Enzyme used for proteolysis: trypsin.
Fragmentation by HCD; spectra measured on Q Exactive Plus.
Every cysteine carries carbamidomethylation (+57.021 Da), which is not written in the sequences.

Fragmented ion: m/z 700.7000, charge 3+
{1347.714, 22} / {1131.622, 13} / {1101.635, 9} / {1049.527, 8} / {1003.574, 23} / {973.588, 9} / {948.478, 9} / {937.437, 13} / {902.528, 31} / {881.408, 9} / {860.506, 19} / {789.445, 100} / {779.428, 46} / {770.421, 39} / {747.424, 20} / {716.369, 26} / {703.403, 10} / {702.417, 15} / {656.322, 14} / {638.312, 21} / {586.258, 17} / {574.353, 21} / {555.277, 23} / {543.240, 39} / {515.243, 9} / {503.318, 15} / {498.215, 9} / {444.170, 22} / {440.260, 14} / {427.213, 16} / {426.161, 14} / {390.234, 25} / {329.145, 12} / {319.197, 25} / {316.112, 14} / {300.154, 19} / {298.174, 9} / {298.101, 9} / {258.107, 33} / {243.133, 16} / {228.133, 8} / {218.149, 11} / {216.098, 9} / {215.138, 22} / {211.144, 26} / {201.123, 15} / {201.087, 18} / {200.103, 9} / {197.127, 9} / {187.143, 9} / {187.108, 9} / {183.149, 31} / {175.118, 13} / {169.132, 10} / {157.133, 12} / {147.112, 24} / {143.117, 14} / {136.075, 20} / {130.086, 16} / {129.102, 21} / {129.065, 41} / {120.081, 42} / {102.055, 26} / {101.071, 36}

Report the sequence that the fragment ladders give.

The uncharged mass of the precursor at m/z 700.7000 (3+) is 2099.078 Da.

The y ladder begins at 19.018 (water plus a proton) and is read from the C-terminus:
y1 147.112: +128.094 = K
y2 218.149: +71.037 = A
y3 319.197: +101.048 = T
y4 390.234: +71.037 = A
y5 503.318: +113.084 = L/I
y6 574.353: +71.035 = A
y7 702.417: +128.064 = Q
y8 789.445: +87.028 = S
y9 902.528: +113.083 = L/I
y10 1003.574: +101.046 = T
y11 1131.622: +128.048 = Q
y13 1347.714: +216.092 = a mass that would fit D + T, or E + S
Beyond the last y ion, up to the whole peptide (MH+): 752.37 = a gap (residues unknown)

For the b series, read from the N-terminus and start from a proton (1.007):
b? 129.065: +128.058 = a mass that would fit Q, or A + G
b? 258.107: +129.042 = E
b? 329.145: +71.038 = A
b? 444.170: +115.025 = D
b? 543.240: +99.070 = V

The complement of y 1347.714 lies 210.14 from b 543.240: a mass that would fit L/I + P

Together the steps give [128.058 Da]EADV[210.14 Da][216.092 Da]QTLSQALATAK, with each open stretch written as its mass. I and L are not distinguished.

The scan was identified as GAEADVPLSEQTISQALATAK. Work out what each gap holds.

- GA: calculated 128.059, observed 128.058
- PL: calculated 210.137, observed 210.14
- SE: calculated 216.075, observed 216.092
The peptide's calculated mass is 2099.075 Da.

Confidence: 99%
Matched peaks: a2 at 101.07, imm E at 102.06, b2 at 129.07, y1-H2O at 129.10, y1-NH3 at 130.09, y1 at 147.11, internal VP-CO at 169.13, internal PL-CO at 183.15, y4-NH3(2+) at 187.11, internal TI-CO at 187.14, internal VP at 197.13, internal QA at 200.10, internal AE at 201.09, y2-NH3 at 201.12, internal PL at 211.14, internal TI at 215.14, internal SQ at 216.10, y2 at 218.15, b3 at 258.11, internal EAD-H2O at 298.10, internal PLS at 298.17, internal EAD at 316.11, y3 at 319.20, b4 at 329.15, y4 at 390.23, b5-H2O at 426.16, b5 at 444.17, y5 at 503.32, a6 at 515.24, b6 at 543.24, internal PLSEQ at 555.28, y6 at 574.35, internal PLSEQT at 656.32, y7 at 702.42, y15-H2O(2+) at 770.42, y15(2+) at 779.43, y8 at 789.45, y9 at 902.53, y10 at 1003.57, y11 at 1131.62, y13 at 1347.71